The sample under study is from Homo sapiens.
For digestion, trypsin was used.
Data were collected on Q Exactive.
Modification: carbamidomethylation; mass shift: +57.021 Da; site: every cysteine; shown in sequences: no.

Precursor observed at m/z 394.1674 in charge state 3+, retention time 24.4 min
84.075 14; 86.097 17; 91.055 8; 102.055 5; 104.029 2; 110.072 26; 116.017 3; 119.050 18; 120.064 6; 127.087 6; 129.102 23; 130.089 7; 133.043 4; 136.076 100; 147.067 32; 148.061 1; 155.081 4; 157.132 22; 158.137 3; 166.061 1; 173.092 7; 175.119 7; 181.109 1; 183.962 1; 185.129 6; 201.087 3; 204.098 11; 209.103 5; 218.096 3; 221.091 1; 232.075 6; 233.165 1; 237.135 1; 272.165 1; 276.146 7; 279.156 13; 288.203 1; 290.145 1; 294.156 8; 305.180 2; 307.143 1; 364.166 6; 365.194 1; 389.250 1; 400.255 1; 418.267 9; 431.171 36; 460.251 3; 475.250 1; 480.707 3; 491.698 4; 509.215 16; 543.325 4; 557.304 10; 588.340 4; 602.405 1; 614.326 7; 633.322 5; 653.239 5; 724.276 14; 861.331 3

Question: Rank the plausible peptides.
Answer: YGVHACEGCK
Assignment confidence: 99%

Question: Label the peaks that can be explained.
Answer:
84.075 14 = unassigned; 86.097 17 = unassigned; 91.055 8 = unassigned; 102.055 5 = imm(E); 104.029 2 = unassigned; 110.072 26 = imm(H); 116.017 3 = unassigned; 119.050 18 = unassigned; 120.064 6 = unassigned; 127.087 6 = unassigned; 129.102 23 = y(1)-18; 130.089 7 = unassigned; 133.043 4 = imm(C(cam)); 136.076 100 = imm(Y); 147.067 32 = unassigned; 148.061 1 = unassigned; 155.081 4 = unassigned; 157.132 22 = unassigned; 158.137 3 = unassigned; 166.061 1 = unassigned; 173.092 7 = unassigned; 175.119 7 = unassigned; 181.109 1 = unassigned; 183.962 1 = unassigned; 185.129 6 = unassigned; 201.087 3 = unassigned; 204.098 11 = unassigned; 209.103 5 = unassigned; 218.096 3 = unassigned; 221.091 1 = b(2); 232.075 6 = unassigned; 233.165 1 = unassigned; 237.135 1 = unassigned; 272.165 1 = unassigned; 276.146 7 = unassigned; 279.156 13 = unassigned; 288.203 1 = unassigned; 290.145 1 = unassigned; 294.156 8 = internal GVH; 305.180 2 = unassigned; 307.143 1 = y(2); 364.166 6 = y(3); 365.194 1 = internal GVHA; 389.250 1 = unassigned; 400.255 1 = unassigned; 418.267 9 = unassigned; 431.171 36 = y(7)^2; 460.251 3 = unassigned; 475.250 1 = unassigned; 480.707 3 = y(8)^2; 491.698 4 = unassigned; 509.215 16 = y(9)^2; 543.325 4 = unassigned; 557.304 10 = unassigned; 588.340 4 = unassigned; 602.405 1 = unassigned; 614.326 7 = unassigned; 633.322 5 = unassigned; 653.239 5 = y(5); 724.276 14 = y(6); 861.331 3 = y(7)

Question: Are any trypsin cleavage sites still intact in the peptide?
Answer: No site was missed.

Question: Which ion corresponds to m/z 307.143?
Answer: m/z 307.143 is labelled y(2), which refers to the last 2 residues (CK), charge 1+.

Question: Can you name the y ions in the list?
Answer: y2, y3, y5, y6, y7, y8 and y9.

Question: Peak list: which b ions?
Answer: b2.